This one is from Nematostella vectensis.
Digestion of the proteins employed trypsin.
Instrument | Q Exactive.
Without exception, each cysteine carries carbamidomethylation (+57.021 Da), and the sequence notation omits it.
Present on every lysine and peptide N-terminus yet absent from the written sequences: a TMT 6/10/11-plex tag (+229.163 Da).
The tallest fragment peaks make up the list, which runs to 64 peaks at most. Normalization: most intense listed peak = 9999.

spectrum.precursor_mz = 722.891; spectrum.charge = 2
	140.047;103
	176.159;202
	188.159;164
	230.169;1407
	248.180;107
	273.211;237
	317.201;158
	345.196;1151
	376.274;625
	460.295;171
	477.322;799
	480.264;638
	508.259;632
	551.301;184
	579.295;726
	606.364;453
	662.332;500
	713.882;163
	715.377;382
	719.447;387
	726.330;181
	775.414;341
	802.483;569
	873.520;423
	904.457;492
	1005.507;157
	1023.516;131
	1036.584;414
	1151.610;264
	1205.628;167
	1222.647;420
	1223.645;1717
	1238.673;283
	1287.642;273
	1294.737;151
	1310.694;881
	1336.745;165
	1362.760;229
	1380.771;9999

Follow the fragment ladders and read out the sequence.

Taking the precursor at m/z 722.891 with its charge of 2+, we get a neutral mass of 1443.767 Da.

y series read C-terminus first; origin at water plus a proton (19.018):
y1 376.274: +357.256 = K(+229.16)
y2 477.322: +101.048 = T
y3 606.364: +129.042 = E
y4 719.447: +113.083 = L/I
MH+ exceeds the last y ion by 725.33, corresponding to a gap of unknown composition

From the N-terminus, the b series, with one proton (1.007) as its origin:
b1 345.196: +344.189 = D with the terminal +229.16
b2 508.259: +163.063 = Y
b3 579.295: +71.036 = A
b4 726.330: +147.035 = M(+15.99)

The peptide that matches is DYAM[Oxidation]LETK, with a calculated mass of 1443.769 Da. The mass differences alone cannot distinguish L from I.

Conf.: 0.99
Assigned peaks: cleaved tag at 230.169, b1 at 345.196, y2 at 477.322, b3 at 579.295, a2 at 480.264, b2 at 508.259, y1 at 376.274, y5-CH4SO at 802.483, b4-CH4SO at 662.332, b6-CH4SO at 904.457, y3 at 606.364, y6-CH4SO at 873.520, y7-CH4SO at 1036.584, y4 at 719.447, b5-CH4SO at 775.414, a3 at 551.301, b4 at 726.330, y2-NH3 at 460.295, precursor-H2O^2 at 713.882, a1 at 317.201, b7-CH4SO at 1005.507